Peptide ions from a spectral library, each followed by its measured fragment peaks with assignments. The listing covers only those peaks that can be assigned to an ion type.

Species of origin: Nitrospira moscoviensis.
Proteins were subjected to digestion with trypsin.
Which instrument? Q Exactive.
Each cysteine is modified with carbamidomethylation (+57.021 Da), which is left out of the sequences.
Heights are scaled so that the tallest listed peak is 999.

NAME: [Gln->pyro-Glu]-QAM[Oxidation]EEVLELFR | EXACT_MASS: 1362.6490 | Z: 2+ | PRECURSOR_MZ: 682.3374
| m/z | intensité | attribution |
| :--- | :--- | :--- |
| 101.072 | 85 | Q immonium |
| 102.056 | 76 | E immonium |
| 120.081 | 373 | F immonium |
| 158.093 | 86 | y1-NH3 |
| 175.119 | 572 | y1 |
| 185.165 | 92 | int VL-CO |
| 201.124 | 86 | int EV-CO |
| 213.160 | 122 | int VL |
| 229.118 | 110 | int EV |
| 233.166 | 92 | int LF-CO |
| 243.134 | 103 | int LE |
| 261.160 | 123 | int LF |
| 266.115 | 180 | b3-CH4SO |
| 277.086 | 299 | int M[Oxidation]E |
| 305.161 | 125 | y2-NH3 |
| 322.188 | 272 | y2 |
| 330.112 | 999 | b3 |
| 395.159 | 103 | b4-CH4SO |
| 406.128 | 112 | int M[Oxidation]EE |
| 435.272 | 376 | y3 |
| 459.156 | 411 | b4 |
| 524.200 | 165 | b5-CH4SO |
| 564.316 | 364 | y4 |
| 588.198 | 252 | b5 |
| 677.400 | 728 | y5 |
| 776.468 | 509 | y6 |
| 905.508 | 233 | y7 |
| 1016.539 | 94 | y8-H2O |
| 1034.553 | 190 | y8 |
//
Conf.: 90%

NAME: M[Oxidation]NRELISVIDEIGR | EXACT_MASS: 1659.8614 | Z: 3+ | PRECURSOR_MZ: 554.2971
| m/z | intensité | attribution |
| :--- | :--- | :--- |
| 158.092 | 245 | y1-NH3 |
| 175.119 | 998 | y1 |
| 232.141 | 154 | y2 |
| 345.225 | 366 | y3 |
| 474.270 | 555 | y4 |
| 547.235 | 302 | b4 |
| 589.295 | 999 | y5 |
| 632.325 | 167 | a5 |
| 660.319 | 398 | b5 |
| 702.381 | 831 | y6 |
| 773.398 | 284 | b6 |
| 842.423 | 302 | b7-H2O |
| 860.432 | 263 | b7 |
| 888.485 | 288 | y8 |
//
Conf.: 99%

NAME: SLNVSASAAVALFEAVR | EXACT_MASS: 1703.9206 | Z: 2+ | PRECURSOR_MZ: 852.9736
| m/z | intensité | attribution |
| :--- | :--- | :--- |
| 120.081 | 999 | F immonium |
| 143.118 | 110 | int AV-CO |
| 158.093 | 130 | y1-NH3 |
| 171.113 | 138 | int AV |
| 173.129 | 595 | a2 |
| 175.119 | 599 | y1 |
| 183.113 | 154 | b2-H2O |
| 186.124 | 335 | int NV-CO |
| 201.124 | 574 | b2 |
| 214.120 | 206 | int NV |
| 228.134 | 247 | int LN |
| 297.156 | 113 | b3-H2O |
| 315.168 | 449 | b3 |
| 345.225 | 135 | y3 |
| 474.271 | 97 | y4 |
| 734.421 | 117 | y6 |
| 805.454 | 283 | y7 |
| 904.527 | 195 | y8 |
| 975.570 | 327 | y9 |
| 1046.612 | 261 | y10 |
| 1133.637 | 436 | y11 |
| 1204.674 | 251 | y12 |
| 1291.701 | 579 | y13 |
| 1390.766 | 139 | y14 |
//
Conf.: 99%

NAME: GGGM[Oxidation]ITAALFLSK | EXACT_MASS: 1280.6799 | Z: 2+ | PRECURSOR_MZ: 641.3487
| m/z | intensité | attribution |
| :--- | :--- | :--- |
| 115.051 | 88 | b2 |
| 120.081 | 999 | F immonium |
| 129.103 | 573 | y1-H2O |
| 130.087 | 189 | y1-NH3 |
| 147.113 | 341 | y1 |
| 172.072 | 494 | b3 |
| 216.135 | 144 | y2-H2O |
| 234.145 | 582 | y2 |
| 244.130 | 184 | int TAA |
| 255.109 | 161 | b4-CH4SO |
| 256.166 | 140 | int AAL |
| 262.087 | 109 | int GGM[Oxidation] |
| 319.108 | 695 | b4 |
| 329.220 | 101 | y3-H2O |
| 332.198 | 125 | int ALF |
| 347.230 | 359 | y3 |
| 357.214 | 222 | int ITAA |
| 368.194 | 279 | b5-CH4SO |
| 403.235 | 125 | int AALF |
| 469.241 | 93 | b6-CH4SO |
| 494.299 | 324 | y4 |
| 607.384 | 133 | y5 |
| 678.422 | 151 | y6 |
| 749.458 | 248 | y7 |
| 850.504 | 546 | y8 |
| 963.588 | 187 | y9 |
//
Conf.: 99%

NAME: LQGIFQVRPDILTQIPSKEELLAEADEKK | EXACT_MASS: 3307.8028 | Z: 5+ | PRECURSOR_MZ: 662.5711
| m/z | intensité | attribution |
| :--- | :--- | :--- |
| 230.115 | 351 | int TQ |
| 240.135 | 225 | int KE-H2O |
| 242.151 | 775 | b2 |
| 245.078 | 166 | int DE |
| 258.145 | 179 | int KE |
| 275.208 | 271 | y2 |
| 276.135 | 185 | int FQ |
| 299.172 | 414 | b3 |
| 313.188 | 238 | int PSK |
| 326.173 | 118 | int PDI |
| 343.198 | 150 | int LTQ |
| 386.242 | 152 | y3-H2O |
| 404.251 | 304 | y3 |
| 519.279 | 226 | y4 |
| 571.273 | 275 | int PSKEE |
| 577.821 | 122 | b10 2+ |
| 590.314 | 513 | y5 |
| 634.366 | 113 | b11 2+ |
| 684.358 | 626 | int PSKEEL |
| 701.880 | 116 | y12 2+ |
| 719.361 | 488 | y6 |
| 790.396 | 999 | y7 |
| 793.917 | 620 | y14 2+ |
| 903.483 | 424 | y8 |
| 914.481 | 517 | y16 2+ |
| 1016.565 | 143 | y9 |
| 1137.605 | 101 | b10-NH3 |
| 1145.607 | 168 | y10 |
| 1274.654 | 199 | y11 |
| 1311.733 | 97 | y23 2+ |
| 1481.833 | 153 | b13 |
| 1586.849 | 259 | y14 |
//
Conf.: 99%